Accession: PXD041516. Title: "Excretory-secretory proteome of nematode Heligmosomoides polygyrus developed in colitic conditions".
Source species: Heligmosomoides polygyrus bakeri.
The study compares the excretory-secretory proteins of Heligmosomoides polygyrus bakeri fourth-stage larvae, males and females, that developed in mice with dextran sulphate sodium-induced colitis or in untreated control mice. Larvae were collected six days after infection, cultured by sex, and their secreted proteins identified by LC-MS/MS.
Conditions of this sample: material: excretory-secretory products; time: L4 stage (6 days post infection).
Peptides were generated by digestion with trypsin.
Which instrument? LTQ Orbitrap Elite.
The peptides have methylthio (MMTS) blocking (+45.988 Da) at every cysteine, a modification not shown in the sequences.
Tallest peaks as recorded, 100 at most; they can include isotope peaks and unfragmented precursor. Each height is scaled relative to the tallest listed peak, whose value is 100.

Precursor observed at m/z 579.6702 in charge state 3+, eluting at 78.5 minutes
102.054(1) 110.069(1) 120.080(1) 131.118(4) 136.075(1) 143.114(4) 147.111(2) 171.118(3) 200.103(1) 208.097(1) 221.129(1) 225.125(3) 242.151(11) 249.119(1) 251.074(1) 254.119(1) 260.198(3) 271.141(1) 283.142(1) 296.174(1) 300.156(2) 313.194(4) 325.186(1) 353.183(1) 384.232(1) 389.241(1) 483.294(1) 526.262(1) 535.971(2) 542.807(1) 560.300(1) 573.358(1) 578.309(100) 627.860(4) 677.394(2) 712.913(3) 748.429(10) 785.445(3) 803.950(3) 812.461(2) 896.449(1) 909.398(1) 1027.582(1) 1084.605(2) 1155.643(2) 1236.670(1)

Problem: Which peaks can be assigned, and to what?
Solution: immonium E (102.05); y1 (147.11); int QA (200.10); b2-NH3 (225.13); b2 (242.15); y2 (260.20); int QAA (271.14); int N(deam)LA (300.16); y3 (389.24); b5 (483.29); y10++ (542.81); y5 (573.36); y12++ (627.86); y13++ (677.39); y14++ (712.91); y15++ (748.43); y7 (785.45); y16-NH3++ (803.95); y16++ (812.46); y9 (1027.58); y10 (1084.61); y11 (1155.64)

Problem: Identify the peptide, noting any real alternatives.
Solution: IQAAVVAGNKPN(deam)LAELK (prob. 95%)

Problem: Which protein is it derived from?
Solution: Fatty-acid and retinol-binding protein 1 (HPBE_LOCUS23575, A0A183GLK6), residues 116 to 132.